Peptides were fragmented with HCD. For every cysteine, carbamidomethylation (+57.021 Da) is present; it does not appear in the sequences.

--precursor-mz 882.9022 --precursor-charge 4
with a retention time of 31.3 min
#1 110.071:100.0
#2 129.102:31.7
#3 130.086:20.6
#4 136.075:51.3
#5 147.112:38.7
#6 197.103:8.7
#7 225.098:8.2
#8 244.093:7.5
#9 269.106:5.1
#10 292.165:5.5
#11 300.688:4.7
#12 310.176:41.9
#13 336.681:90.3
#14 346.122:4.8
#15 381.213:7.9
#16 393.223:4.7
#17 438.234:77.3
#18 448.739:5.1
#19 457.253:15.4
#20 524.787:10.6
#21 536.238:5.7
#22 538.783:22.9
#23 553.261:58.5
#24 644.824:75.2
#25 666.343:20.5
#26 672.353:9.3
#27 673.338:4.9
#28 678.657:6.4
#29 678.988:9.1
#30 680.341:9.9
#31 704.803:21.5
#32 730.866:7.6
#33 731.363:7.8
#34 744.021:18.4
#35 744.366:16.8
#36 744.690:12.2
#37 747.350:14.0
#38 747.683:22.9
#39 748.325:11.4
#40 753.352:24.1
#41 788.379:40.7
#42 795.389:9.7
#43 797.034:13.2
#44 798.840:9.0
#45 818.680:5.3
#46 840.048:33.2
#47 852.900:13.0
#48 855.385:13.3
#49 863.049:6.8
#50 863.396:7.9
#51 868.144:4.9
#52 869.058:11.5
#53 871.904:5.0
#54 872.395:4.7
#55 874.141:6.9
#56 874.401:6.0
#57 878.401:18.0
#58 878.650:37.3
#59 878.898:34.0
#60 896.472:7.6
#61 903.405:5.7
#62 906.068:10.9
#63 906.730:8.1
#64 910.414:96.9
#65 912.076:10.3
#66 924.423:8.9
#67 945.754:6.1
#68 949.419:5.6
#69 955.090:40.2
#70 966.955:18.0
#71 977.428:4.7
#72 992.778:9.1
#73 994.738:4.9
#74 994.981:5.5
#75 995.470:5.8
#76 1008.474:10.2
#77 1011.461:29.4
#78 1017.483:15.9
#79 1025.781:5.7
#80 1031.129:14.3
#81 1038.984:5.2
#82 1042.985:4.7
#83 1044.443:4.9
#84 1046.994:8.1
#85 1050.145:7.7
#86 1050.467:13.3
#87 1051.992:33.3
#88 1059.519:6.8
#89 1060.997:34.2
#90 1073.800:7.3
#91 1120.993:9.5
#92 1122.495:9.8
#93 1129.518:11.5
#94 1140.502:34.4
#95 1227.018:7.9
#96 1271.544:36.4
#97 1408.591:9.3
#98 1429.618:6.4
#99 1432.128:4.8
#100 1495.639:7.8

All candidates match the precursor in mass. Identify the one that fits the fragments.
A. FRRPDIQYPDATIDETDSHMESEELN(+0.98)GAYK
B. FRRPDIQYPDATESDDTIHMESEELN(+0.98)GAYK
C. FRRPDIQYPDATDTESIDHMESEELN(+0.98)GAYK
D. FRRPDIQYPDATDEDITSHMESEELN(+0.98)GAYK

Pick D, FRRPDIQYPDATDEDITSHMESEELN(+0.98)GAYK. Matched b and y ions by option: 40 for A, 36 for B, 38 for C and 45 for D.

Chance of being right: 99%
Ion assignments: immonium H 110.071, b15++ 910.414, b5++ 336.681, y4 438.234, b10++ 644.824, y5 553.261, immonium Y 136.075, y2 310.176, b13++ 788.379, b24+++ 955.090, y1 147.112, p-NH3++++ 878.650, y11 1271.544, y10 1140.502, b18++ 1060.997, p-NH3++++ 13C 878.898, b18-H2O++ 1051.992, b21+++ 840.048, y1-H2O 129.102, y9 1011.461, b19+++ 753.352, b8++ 538.783, y12++ 704.803, y1-NH3 130.086, y6 666.343, p-H2O++++ 878.401, b16++ 966.955, b17++ 1017.483, b7++ 457.253, b26+++ 1031.129, y15++ 855.385, b20+++ 797.034, b14++ 852.900, b19++ 1129.518, b22+++ 869.058, y13++ 748.325, b23+++ 912.076, b17-H2O++ 1008.474, b11++ 680.341, y10-H2O 1122.495, y7 795.389, b5 672.353, y12 1408.591, b17+++ 13C 678.988, b25+++ 992.778, y14++ 798.840, y8 924.423, internal SH-CO 197.103, internal SH 225.098, y3 381.213, y22++ 1227.018, b12++ 13C 731.363, y13 1495.639, b7-NH3 896.472, b12++ 730.866, internal N(+0.98)GA 244.093, b28+++ 1073.800, b17+++ 678.657, y5-NH3 536.238, y2-H2O 292.165, b7-NH3++ 448.739, internal HM 269.106, b24++ 1432.128, internal TDE 346.122, y17++ 977.428, b6++ 393.223